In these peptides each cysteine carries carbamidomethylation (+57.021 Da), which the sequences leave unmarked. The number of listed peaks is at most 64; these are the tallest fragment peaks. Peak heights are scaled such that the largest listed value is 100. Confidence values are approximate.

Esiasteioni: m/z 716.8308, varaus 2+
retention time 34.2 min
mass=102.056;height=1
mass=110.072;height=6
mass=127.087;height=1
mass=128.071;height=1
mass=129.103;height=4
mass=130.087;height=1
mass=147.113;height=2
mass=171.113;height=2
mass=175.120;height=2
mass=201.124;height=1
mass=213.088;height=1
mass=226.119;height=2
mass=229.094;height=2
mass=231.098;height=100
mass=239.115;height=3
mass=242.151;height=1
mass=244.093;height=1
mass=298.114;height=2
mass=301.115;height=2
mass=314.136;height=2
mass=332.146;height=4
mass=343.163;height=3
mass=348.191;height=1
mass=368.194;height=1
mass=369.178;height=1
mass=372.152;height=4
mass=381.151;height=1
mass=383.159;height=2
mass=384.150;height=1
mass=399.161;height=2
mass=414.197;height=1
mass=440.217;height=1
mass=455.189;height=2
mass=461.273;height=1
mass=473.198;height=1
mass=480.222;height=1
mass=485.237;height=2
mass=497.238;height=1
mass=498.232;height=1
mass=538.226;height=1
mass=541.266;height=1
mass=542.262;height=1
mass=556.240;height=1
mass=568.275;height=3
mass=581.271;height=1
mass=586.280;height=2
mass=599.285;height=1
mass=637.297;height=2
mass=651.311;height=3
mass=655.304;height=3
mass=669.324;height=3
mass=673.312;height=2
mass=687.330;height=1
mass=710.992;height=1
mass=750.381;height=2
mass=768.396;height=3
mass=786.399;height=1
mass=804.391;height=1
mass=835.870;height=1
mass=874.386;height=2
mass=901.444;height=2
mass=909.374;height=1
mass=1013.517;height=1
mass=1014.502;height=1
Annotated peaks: b2 (171.11), internal-TV (201.12), y2-H2O (213.09), internal-NN (229.09), y2 (231.10), internal-GDA (244.09), internal-GGDA (301.12), y3-H2O (314.14), y3 (332.15), b4 (343.16), b5 (414.20), b6 (485.24), b7-H2O (568.28), b7 (586.28), b8-H2O (669.32), b8 (687.33), b9-H2O (768.40), b9 (786.40), b11 (1014.50)
Proposed peptides:
- IGGDAATTVNNSTPD - 99%
Modified residues: none
Molecular formula: C57H93N17O26
Monoisotopic mass: 1431.6478 Da
Cleavages seen: 10 of 14
Source protein: Far upstream element-binding protein 2 (KHSRP, Q92945)
Measured neutral mass: 1431.647 Da
Order taken from the database: I1-G2, G3-D4, P14-D15

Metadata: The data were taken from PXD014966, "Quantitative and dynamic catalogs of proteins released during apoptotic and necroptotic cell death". organism=Homo sapiens. The protein sample was treated with trypsin for digestion. Fragmentation mode: HCD.